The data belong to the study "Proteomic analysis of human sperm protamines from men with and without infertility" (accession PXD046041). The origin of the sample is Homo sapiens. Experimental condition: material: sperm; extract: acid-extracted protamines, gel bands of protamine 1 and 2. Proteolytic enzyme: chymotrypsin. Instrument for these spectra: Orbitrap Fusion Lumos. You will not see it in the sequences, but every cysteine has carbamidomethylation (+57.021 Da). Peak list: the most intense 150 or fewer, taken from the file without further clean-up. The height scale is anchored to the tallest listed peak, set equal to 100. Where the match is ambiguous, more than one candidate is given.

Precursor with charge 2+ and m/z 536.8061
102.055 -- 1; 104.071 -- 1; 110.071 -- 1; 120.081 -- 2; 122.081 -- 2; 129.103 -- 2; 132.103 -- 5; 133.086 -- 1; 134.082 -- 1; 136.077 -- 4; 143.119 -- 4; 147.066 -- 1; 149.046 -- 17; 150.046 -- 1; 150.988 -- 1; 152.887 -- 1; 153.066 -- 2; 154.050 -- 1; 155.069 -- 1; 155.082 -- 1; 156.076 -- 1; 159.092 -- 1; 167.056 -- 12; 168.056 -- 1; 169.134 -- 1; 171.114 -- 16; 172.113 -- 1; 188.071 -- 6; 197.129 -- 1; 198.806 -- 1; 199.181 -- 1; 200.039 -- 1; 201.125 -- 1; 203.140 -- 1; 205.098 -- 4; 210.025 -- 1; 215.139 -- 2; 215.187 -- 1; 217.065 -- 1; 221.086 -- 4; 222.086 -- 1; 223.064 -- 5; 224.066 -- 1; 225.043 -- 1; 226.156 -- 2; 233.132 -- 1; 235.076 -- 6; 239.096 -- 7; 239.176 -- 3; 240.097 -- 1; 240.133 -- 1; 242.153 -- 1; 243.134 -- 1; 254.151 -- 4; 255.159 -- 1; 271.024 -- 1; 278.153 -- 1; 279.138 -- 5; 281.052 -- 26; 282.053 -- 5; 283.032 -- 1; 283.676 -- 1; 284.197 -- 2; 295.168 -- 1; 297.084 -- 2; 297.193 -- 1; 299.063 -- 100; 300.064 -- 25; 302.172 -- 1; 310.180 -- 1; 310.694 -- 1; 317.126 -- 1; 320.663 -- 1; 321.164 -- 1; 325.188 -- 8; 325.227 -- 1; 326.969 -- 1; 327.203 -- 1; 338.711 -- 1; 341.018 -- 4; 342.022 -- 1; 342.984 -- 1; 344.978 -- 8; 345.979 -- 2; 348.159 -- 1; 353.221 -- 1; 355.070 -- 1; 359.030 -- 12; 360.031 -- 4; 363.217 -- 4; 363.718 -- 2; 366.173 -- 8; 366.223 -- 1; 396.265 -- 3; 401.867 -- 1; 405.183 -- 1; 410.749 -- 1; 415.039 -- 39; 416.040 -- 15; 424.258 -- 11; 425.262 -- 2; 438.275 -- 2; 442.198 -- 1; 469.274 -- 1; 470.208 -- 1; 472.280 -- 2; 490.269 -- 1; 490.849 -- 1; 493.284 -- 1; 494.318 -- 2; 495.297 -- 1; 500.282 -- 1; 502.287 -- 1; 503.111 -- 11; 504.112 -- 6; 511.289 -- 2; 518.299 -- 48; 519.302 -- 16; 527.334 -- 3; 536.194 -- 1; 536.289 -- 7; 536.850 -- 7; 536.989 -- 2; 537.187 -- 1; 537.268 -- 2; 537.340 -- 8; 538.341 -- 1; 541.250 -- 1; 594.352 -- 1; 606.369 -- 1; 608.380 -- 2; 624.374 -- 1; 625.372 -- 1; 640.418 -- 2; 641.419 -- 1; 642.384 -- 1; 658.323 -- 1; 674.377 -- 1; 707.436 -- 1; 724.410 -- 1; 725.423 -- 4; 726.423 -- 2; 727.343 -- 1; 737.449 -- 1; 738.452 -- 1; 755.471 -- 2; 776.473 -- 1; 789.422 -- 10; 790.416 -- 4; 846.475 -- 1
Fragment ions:
132.10  y1 +L
279.14  y2 +M[Oxidation]
366.17  y3 +S
789.42  y8
171.11  b2 +VA
284.20  b3 +L
438.28  b5 +PG
608.38  b7 +VA
215.14  y2-CH4SO
302.17  y3-CH4SO
348.16  y3-H2O
472.28  y5-CH4SO
725.42  y8-CH4SO
776.47  b9-H2O
143.12  a2
726.42  y8-CH4SO M+1
Peptide matches:
- VALPGVAVSM[Oxidation]L (90%)
Calculated monoisotopic mass: 1071.5998 Da
Error: -2.0 ppm
Matched intensity: 11%
Backbone bonds with an ion: 7 of 10
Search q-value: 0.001
From protein: Cytochrome c oxidase subunit 6A1, mitochondrial (COX6A1, P12074)
Order taken from the database: V1-A2, P4-G5, V6-A7